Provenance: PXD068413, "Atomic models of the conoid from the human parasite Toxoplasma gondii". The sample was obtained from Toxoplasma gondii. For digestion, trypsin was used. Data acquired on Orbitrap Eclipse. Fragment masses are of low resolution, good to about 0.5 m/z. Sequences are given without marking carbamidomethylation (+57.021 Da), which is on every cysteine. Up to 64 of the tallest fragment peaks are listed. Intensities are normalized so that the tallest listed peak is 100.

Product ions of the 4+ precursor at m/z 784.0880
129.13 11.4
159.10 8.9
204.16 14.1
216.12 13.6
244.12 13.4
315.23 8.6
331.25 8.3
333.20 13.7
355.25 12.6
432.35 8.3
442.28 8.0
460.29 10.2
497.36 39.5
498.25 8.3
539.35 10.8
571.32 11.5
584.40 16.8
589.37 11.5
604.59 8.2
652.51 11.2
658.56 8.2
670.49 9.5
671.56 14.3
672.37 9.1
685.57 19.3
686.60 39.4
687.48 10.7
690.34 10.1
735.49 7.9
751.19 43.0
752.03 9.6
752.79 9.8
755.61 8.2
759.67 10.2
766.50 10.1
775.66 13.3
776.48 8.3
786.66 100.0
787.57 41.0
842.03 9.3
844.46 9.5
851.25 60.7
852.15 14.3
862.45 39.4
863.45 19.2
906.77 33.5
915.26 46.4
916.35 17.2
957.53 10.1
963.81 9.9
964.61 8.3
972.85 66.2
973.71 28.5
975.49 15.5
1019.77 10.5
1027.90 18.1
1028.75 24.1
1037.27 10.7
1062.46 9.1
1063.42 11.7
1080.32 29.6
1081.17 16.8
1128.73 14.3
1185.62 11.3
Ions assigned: 204.16 -> y2 +GK; 333.20 -> y3 +E; 432.35 -> y4 +V; 686.60 -> y12++; 751.19 -> y13++ +E; 851.25 -> y15++ +EA; 972.85 -> y17++ +DQ; 1080.32 -> y19++ +SQ; 159.10 -> b2 +TG; 216.12 -> b3 +G; 460.29 -> b5 +ED; 589.37 -> b6 +E; 690.34 -> b7 +T; 862.45 -> b9 +GD; 975.49 -> b10 +L; 1062.46 -> b11 +S; 129.13 -> y1-H2O; 315.23 -> y3-H2O; 442.28 -> b5-H2O; 571.32 -> b6-H2O; 957.53 -> b10-H2O; 786.66 -> y14++ or y7; 915.26 -> y16++ or y8; 863.45 -> b9 M+1
Leading candidate: TGGEDETGDLSQDQEAEGNREEPEQVEGK
How sure: 99%
Modifications: none
Elemental formula: C123H193N37O59
Monoisotopic mass: 3132.3239 Da
Intensity explained: 52%
Backbone bonds with an ion: 15 of 28
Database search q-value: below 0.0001
Protein: Trypsin domain-containing protein (TGRH88_068130, A0A7J6K0R2)
Precursor neutral mass: 3132.323 Da